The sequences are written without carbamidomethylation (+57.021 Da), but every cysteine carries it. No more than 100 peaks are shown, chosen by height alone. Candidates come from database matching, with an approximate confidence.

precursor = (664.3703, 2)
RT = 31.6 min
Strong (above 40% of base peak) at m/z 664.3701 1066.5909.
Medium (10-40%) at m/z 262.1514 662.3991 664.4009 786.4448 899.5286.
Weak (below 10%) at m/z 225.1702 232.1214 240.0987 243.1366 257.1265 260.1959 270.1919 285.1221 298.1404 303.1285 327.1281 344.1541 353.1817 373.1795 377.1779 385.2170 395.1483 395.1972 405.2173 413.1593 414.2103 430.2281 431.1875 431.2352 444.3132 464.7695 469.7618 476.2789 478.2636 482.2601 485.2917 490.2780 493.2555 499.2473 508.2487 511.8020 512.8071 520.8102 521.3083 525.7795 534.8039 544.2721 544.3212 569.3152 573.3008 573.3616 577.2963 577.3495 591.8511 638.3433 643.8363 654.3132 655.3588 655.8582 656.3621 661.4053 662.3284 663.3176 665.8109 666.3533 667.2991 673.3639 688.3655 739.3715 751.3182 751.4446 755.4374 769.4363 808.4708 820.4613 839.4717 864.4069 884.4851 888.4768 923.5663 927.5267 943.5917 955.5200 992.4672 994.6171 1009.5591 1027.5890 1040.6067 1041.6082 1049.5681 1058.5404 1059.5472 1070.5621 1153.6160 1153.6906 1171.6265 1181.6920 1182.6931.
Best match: RLPLAAESLDSR
Confidence: almost certain, 99%
Not ruled out: none found
Modifications: none
Elemental formula: C56H98N18O19
Calculated monoisotopic mass: 1326.7256 Da
Mass error: +0.4 ppm
Share of listed intensity explained: 42%
Backbone bonds with an ion: 6 of 11
Residues the ladder does not order: P3-E7, S8-L9
Identified fragments:
262.1514  y2
270.1919  b2
377.1779  y3
476.2789  b9²⁺
482.2601  int(PLAAE)
577.2963  y5
655.3588  parent-H2O²⁺
655.8582  parent-NH3²⁺
664.3701  parent²⁺
751.4446  b7
820.4613  b8-H2O
1049.5681  b10-NH3
1058.5404  y10
1059.5472  y10 M+1
1066.5909  b10
1153.6160  b11
1171.6265  y11

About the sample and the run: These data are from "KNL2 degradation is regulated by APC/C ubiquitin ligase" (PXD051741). Sample origin: Arabidopsis thaliana. Conditions of this sample: extract: IgG bead affinity purification, in-gel tryptic digest. Proteolytic enzyme: trypsin. Acquisition was done on maXis.